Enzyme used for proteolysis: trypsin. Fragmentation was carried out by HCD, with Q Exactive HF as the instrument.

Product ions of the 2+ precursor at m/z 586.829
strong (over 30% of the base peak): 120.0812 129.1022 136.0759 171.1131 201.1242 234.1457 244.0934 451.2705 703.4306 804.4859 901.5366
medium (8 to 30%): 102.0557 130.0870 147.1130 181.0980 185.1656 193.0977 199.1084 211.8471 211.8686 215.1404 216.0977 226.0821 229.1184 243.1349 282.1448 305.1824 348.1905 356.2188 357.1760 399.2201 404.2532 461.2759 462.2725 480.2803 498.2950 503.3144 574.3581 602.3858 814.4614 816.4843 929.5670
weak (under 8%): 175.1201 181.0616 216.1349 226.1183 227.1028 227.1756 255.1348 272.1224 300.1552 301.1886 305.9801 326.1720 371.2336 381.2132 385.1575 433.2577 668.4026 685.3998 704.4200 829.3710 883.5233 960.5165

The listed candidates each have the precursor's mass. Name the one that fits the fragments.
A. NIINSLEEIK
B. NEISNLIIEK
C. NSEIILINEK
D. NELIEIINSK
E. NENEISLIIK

D, NELIEIINSK.

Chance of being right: 0.99
Peak identities: 147.11 y1 +K | 234.15 y2 +S | 348.19 y3 +N | 461.28 y4 +I | 574.36 y5 +I | 816.48 y7 +IE | 929.57 y8 +L | 244.09 b2 +NE | 357.18 b3 +L | 129.10 y1-H2O | 130.09 y1-NH3 | 216.13 y2-H2O | 226.08 b2-H2O | 216.10 a2 | 356.22 ELI internal | 102.06 imm E